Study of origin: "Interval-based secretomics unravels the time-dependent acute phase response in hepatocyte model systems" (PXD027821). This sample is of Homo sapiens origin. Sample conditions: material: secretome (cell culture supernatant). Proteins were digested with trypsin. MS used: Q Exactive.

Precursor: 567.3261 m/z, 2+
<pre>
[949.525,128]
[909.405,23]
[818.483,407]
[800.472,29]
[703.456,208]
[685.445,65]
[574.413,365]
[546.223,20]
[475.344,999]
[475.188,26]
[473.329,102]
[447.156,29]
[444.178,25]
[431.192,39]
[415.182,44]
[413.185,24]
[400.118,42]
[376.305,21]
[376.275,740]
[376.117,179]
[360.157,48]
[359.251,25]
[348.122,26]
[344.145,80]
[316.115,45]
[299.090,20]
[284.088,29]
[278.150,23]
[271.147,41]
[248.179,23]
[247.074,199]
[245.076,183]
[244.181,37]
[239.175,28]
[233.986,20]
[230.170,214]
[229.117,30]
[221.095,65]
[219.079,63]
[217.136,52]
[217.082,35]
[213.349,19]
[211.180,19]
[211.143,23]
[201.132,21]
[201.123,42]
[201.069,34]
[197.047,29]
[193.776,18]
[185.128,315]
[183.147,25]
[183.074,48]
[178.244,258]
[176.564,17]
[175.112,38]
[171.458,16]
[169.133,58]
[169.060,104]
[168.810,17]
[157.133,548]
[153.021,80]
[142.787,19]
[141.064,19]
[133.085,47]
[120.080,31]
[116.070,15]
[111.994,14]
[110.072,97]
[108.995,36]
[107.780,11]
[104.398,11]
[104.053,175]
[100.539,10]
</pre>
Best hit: [+42.0106]-MSDVAIVK[+229.1629] [95%]
Modifications: acetylation on the N-terminus and a TMT 6/10/11-plex tag on K8; Molecular formula: C47[13C]4H89N10[15N]O15S; Monoisotopic mass: 1132.6365 Da; Error: +1.0 ppm; Bonds covered: 5 of 7; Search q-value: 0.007; From protein: RAC-alpha serine/threonine-protein kinase (AKT1, P31749); Observed mass: 1132.638 Da; Order not shown by the fragments: M1-D3
Fragment matches: 475.34 y2, 376.28 y1, 230.17 whole tag, 376.12 b3, 104.05 imm. M, 348.12 a3, 475.19 b4, 359.25 y1-NH3, 546.22 b5